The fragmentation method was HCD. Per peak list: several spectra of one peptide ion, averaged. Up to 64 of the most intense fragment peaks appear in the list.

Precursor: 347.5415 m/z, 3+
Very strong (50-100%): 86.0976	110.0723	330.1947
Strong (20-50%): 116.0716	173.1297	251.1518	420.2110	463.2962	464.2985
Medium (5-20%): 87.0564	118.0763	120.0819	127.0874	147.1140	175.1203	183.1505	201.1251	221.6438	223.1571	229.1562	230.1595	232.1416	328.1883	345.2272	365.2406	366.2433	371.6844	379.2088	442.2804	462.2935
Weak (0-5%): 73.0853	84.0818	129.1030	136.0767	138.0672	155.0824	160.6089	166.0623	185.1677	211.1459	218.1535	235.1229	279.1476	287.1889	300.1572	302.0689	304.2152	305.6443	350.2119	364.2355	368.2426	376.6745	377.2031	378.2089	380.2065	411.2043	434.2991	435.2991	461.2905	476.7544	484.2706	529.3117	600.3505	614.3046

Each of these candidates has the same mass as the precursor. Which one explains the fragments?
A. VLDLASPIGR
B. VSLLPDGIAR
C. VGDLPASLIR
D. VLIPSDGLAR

Option A: VLDLASPIGR. Matching b and y ions: 8 for A, 1 for B, 1 for C and 1 for D.

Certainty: confident, 99%
Labelled peaks: imm(L/I) = 86.0976, y1 = 175.1203, a2 = 185.1677, y4^2+ = 221.6438, y2 = 232.1416, b3 = 328.1883, y3 = 345.2272, y4 = 442.2804, y5 = 529.3117, y6 = 600.3505